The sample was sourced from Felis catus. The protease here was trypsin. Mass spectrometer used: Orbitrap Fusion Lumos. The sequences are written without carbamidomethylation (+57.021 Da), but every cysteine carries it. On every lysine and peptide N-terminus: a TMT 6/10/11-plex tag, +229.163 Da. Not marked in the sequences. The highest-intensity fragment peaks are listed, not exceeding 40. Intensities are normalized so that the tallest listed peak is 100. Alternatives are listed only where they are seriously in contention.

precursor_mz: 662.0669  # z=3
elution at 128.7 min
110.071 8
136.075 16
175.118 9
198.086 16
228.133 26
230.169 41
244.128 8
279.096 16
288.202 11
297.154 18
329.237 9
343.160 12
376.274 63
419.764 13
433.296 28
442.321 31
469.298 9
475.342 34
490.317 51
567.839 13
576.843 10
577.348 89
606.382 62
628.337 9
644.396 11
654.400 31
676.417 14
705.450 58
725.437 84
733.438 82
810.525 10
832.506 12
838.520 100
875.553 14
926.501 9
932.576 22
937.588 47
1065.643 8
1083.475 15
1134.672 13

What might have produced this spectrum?
VLPN[Deamidated]AIVQSVGVSGGK
Probability correct: 98%

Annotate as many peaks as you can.
int(VQ) at 228.133 | cleaved tag at 230.169 | int(SVG) at 244.128 | b1 at 329.237 | y1 at 376.274 | y2 at 433.296 | b2 at 442.321 | y3 at 490.317 | y4 at 577.348 | b4 at 654.400 | y5 at 676.417 | b5 at 725.437 | y6 at 733.438 | a6 at 810.525 | y7 at 832.506 | b6 at 838.520 | b7 at 937.588 | b8 at 1065.643 | b9-H2O at 1134.672